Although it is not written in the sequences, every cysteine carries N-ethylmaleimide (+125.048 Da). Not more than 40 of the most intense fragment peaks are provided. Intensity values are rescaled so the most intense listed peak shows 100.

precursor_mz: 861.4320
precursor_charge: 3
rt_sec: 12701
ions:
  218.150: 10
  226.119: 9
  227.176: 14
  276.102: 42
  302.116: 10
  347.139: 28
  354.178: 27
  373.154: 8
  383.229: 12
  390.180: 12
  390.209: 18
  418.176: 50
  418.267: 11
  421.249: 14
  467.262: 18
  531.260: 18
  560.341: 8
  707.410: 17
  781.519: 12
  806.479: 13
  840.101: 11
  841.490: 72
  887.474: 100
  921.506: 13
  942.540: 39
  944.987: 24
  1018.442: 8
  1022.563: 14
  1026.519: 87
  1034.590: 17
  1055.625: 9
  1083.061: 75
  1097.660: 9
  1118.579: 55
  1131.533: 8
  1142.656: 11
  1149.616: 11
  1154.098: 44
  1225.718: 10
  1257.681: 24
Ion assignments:
mz,ion
218.15,y2 +AK
418.27,y4 +SL
560.34,y6 +AA
707.41,y7 +F
806.48,y8 +V
921.51,y9 +D
1034.59,y10 +L
1149.62,y11 +D
887.47,y16^2
944.99,y17^2 +D
1026.52,y18^2 +Y
1083.06,y19^2 +I
1118.58,y20^2 +A
1154.10,y21^2 +A
276.10,b3 +AGM(ox)
347.14,b4 +A
418.18,b5 +A
531.26,b6 +I
354.18,b5-64
467.26,b6-64
390.18,a5
840.10,p-64^3
First choice: AGM(ox)AAIYDPERELDLDVFAASLAK
Certainty: confident, 99%
PTMs: oxidation on M3
Mass error: +0.3 ppm
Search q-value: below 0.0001
Protein match: long-chain-fatty-acid--CoA ligase (Fatp1, E1JHE4)
Residues: 652-675
Precursor neutral mass: 2581.274 Da
Stretches of unproven order: A1-M3, P9-L13, S21-L22, A23-K24
Looks chimeric with: KIAEILLSSAAQVDSLTPQLISAGR/3 at m/z 861.16, with y4 390.21, b7 781.52, y8 841.49, y9 942.54, y10 1055.63, b11 1097.66, y11 1142.66, b12 1225.72, y12 1257.68

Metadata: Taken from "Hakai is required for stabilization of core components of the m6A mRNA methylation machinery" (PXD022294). Taxonomy: Drosophila melanogaster. The sample: strain: S2R+; material: cells; genotype: control knockdown (lacZ dsRNA). The peptides result from digestion with trypsin. Instrument and fragmentation method: Q Exactive Plus, HCD.